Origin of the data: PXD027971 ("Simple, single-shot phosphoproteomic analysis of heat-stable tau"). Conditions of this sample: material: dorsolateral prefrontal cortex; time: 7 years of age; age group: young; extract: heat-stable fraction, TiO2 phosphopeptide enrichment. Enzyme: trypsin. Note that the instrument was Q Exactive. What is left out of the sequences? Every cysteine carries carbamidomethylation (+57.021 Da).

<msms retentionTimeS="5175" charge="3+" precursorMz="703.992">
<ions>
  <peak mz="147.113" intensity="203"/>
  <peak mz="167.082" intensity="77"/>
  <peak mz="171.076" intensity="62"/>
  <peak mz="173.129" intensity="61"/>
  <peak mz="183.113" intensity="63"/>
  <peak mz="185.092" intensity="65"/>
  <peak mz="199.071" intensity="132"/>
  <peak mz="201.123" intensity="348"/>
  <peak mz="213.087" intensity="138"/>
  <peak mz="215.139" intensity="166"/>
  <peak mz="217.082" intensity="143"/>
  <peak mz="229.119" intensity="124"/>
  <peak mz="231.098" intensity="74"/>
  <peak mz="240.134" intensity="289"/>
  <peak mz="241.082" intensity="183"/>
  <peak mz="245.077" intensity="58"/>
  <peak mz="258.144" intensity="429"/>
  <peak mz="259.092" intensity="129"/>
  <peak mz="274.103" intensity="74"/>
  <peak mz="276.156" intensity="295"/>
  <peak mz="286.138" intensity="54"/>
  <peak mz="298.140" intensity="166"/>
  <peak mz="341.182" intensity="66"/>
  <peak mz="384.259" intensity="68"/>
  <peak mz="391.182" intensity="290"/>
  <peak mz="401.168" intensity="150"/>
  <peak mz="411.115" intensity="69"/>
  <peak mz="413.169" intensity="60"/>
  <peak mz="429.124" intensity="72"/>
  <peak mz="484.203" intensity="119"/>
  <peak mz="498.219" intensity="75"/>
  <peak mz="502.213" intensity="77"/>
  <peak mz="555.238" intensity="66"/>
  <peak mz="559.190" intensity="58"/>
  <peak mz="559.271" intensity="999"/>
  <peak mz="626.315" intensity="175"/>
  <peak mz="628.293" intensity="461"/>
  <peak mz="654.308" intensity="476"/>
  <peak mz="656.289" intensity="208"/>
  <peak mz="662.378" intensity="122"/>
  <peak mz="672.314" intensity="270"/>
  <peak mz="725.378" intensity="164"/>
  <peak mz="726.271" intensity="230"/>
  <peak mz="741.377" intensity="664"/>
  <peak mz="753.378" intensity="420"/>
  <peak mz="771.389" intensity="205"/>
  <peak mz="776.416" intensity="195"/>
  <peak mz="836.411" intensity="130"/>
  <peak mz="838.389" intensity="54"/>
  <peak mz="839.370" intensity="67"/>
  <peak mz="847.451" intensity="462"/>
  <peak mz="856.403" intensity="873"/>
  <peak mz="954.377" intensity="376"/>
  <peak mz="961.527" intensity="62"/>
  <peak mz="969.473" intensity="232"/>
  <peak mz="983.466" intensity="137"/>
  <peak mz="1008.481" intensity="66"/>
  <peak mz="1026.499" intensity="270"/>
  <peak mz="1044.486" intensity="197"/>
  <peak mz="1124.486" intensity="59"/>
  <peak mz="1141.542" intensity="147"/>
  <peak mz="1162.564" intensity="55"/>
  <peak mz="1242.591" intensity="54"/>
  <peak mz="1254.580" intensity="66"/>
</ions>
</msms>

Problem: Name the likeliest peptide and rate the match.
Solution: EEEKGVVTNGLDLS(+79.97)PADEK (99%)

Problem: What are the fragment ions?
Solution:
* 147.113 = y1
* 276.156 = y2
* 391.182 = y3
* 559.271 = y5
* 726.271 = y6
* 954.377 = y8
* 1124.486 = y10
* 259.092 = b2
* 672.314 = b6
* 771.389 = b7
* 258.144 = y2-H2O
* 628.293 = y6-H3PO4
* 741.377 = y7-H3PO4
* 856.403 = y8-H3PO4
* 241.082 = b2-H2O
* 498.219 = b4-H2O
* 555.238 = b5-H2O
* 654.308 = b6-H2O
* 753.378 = b7-H2O
* 1254.580 = b12-NH3
* 231.098 = a2
* 173.129 = int VT-CO
* 183.113 = int VT-H2O
* 201.123 = int VT
* 217.082 = int DE-CO
* 229.119 = int LD
* 245.077 = int DE
* 286.138 = int GLD
* 384.259 = int KGVV
* 413.169 = int PADE

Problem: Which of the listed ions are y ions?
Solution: y1, y2, y3, y5, y6, y8 and y10.